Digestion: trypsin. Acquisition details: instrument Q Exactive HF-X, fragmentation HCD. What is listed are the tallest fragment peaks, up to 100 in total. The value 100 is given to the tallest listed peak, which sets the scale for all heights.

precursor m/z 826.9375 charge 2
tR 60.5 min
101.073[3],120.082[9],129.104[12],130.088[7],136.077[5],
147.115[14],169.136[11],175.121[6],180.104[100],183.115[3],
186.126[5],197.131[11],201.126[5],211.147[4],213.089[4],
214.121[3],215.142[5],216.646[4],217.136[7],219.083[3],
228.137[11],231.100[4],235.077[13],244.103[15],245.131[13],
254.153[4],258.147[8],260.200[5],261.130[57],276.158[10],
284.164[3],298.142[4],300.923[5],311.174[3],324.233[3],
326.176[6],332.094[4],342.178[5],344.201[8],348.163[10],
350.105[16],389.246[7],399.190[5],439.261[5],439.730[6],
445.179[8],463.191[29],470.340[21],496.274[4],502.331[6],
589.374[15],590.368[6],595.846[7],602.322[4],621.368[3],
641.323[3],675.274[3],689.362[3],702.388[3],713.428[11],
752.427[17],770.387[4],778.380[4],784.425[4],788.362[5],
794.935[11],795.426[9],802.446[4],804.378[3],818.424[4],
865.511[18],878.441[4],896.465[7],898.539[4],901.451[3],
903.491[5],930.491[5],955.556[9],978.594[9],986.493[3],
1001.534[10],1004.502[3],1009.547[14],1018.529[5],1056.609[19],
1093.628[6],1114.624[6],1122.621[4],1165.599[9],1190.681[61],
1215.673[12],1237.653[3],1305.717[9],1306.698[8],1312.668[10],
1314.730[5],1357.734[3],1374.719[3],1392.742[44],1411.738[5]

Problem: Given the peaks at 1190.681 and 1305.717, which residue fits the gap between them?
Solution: The peaks are 115.036 apart, matching aspartate (D) with residue mass 115.027.

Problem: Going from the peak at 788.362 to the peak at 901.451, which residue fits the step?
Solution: The match is leucine or isoleucine (L/I): gap 113.089, residue mass 113.084.

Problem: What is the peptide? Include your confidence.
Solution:
1) IM(ox)SDPDILYSLIEK - firm, 99%

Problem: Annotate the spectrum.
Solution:
- y1, 147.12
- y2, 276.16
- y3, 389.25
- y4, 502.33
- y6, 752.43
- y7, 865.51
- y8, 978.59
- y9, 1093.63
- y10, 1190.68
- y10²⁺, 595.85
- y11, 1305.72
- y12, 1392.74
- y13²⁺, 770.39
- b2, 261.13
- b3, 348.16
- b4, 463.19
- b6, 675.27
- b7, 788.36
- b8, 901.45
- y1-H2O, 129.10
- y1-NH3, 130.09
- y2-H2O, 258.15
- y12-H2O, 1374.72
- b2-CH4SO, 197.13
- b3-CH4SO, 284.16
- b4-CH4SO, 399.19
- b4-H2O, 445.18
- p-CH4SO²⁺, 794.94
- p-NH3²⁺, 818.42
- internal PDI, 326.18
- internal M(ox)SD-H2O, 332.09
- internal M(ox)SD, 350.11
- internal PDIL, 439.26
- internal PDILY, 602.32
- internal PDILYS, 689.36
- imm(Y), 136.08

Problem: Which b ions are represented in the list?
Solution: b2, b3, b4, b6, b7 and b8.